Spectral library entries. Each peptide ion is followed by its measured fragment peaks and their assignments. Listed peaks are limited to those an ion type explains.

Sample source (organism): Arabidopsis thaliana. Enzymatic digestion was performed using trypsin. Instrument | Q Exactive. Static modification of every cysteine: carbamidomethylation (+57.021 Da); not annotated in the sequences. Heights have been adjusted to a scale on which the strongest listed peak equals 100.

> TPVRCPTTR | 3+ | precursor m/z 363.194
171.1128 13 a2+
175.1197 12 y1+
199.1083 4 b2+
237.6379 3 y4++
276.1664 4 y2+
329.5111 54 y8+++
377.2135 6 y3+
395.7042 12 y6++
436.7291 4 y7-NH3++
445.2375 82 y7++
474.2661 11 y4+
485.2545 9 y8-NH3++
493.7638 100 y8++
634.2934 3 y5+
773.3658 3 y6-NH3+
Confidence: very high

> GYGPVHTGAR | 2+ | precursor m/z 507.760
72.0816 32 Imm-V
110.0716 33 Imm-H
136.0756 80 Imm-Y
155.0826 23 int(GP)
193.0973 100 a2+
271.1452 20 y5++
369.2065 72 y7++
397.7151 87 y8++
404.2246 32 y4+
541.2834 66 y5+
640.3465 22 y6+
737.4055 21 y7+
794.4244 62 y8+
Confidence: very high